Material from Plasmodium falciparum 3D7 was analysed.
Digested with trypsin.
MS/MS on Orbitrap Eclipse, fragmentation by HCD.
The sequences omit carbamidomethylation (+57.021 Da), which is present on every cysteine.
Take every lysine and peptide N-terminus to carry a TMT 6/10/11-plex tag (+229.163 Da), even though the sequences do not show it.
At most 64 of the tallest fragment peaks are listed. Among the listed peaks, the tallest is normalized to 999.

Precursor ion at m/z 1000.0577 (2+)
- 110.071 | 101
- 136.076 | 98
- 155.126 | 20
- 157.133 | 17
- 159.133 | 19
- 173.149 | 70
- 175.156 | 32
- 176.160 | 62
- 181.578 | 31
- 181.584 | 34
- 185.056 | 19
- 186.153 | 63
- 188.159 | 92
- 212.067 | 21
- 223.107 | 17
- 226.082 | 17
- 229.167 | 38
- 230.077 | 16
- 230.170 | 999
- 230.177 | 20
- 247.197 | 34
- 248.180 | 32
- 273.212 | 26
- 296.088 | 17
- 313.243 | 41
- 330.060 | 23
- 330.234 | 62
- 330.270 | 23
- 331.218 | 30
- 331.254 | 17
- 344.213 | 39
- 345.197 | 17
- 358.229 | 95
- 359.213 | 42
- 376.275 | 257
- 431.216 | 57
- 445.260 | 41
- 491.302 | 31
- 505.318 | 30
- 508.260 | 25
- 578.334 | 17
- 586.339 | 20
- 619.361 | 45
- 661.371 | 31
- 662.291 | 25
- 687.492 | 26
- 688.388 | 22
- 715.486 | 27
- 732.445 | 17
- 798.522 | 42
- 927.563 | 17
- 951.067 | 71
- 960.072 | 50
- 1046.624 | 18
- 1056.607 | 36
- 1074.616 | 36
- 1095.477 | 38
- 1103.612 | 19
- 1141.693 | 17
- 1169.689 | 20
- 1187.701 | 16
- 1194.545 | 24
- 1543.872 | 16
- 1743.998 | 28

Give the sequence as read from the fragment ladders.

The 2+ precursor ion, m/z 1000.0577, has neutral mass 1998.101 Da.

The y ladder begins at 19.018 (water plus a proton) and is read from the C-terminus:
y1 376.275: +357.257 = K(+229.16)
y2 505.318: +129.043 = E
y3 619.361: +114.043 = N
y4 732.445: +113.084 = L/I
y? 1103.612: +371.167 = a gap, not read here
End of the y ladder to MH+: 895.50 = a gap, not read here

b fragments, read from the N-terminus, starting with one proton (1.007):
b1 358.229: +357.222 = Q with the terminal +229.16
b2 715.486: +357.257 = K(+229.16)

b 715.486 plus y 1103.612 differs from the neutral mass plus two protons by 181.02 = T(+79.97)

The steps fix QKT(+79.97){371.167}LNEK, where a mass stands for residues that they leave open. L stands for leucine or isoleucine, which have the same mass.

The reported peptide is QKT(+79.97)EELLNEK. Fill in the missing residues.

The gap of 371.167 is EEL, calculated 371.169.
Its calculated mass is 1998.101 Da, and the precursor gives 1998.101.

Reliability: very strong, 99%
Assigned peaks:
m/z 230.170: intact tag
m/z 330.234: a1
m/z 358.229: b1
m/z 376.275: y1
m/z 505.318: y2
m/z 619.361: y3
m/z 687.492: a2
m/z 715.486: b2
m/z 732.445: y4
m/z 798.522: b3-H3PO4
m/z 927.563: b4-H3PO4
m/z 951.067: parent-H3PO4²⁺
m/z 1056.607: b5-H3PO4
m/z 1103.612: y7
m/z 1169.689: b6-H3PO4